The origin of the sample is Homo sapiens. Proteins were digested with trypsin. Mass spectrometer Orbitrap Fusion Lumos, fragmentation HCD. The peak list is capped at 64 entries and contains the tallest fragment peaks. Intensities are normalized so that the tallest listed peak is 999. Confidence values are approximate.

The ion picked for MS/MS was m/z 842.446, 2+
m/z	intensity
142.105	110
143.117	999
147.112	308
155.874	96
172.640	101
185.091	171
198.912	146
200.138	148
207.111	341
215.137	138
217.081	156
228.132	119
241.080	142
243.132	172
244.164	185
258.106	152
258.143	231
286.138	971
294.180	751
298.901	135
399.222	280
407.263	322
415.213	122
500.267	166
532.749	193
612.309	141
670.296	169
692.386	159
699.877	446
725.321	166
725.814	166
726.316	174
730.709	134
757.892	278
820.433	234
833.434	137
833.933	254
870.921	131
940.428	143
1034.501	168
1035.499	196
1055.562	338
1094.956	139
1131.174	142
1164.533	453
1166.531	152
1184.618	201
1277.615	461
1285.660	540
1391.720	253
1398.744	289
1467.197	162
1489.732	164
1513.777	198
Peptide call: (+57.02)-LDLTEKDYEILFK (0.80); alternatively other (0.20)
Precursor neutral mass: 1682.877 Da
Labelled peaks: a1+ (143.117), y1+ (147.112), int. LT (215.137), int. EI (243.132), a2+ (258.143), b2+ (286.138), y2+ (294.180), b3+ (399.222), y3+ (407.263), b4+ (500.267), y11++ (699.877), p-H2O++ (833.434), p-NH3++ (833.933), b8+ (1035.499), y8+ (1055.562), b9+ (1164.533), y9+ (1184.618), b10+ (1277.615), y10+ (1285.660), y11+ (1398.744), y12+ (1513.777)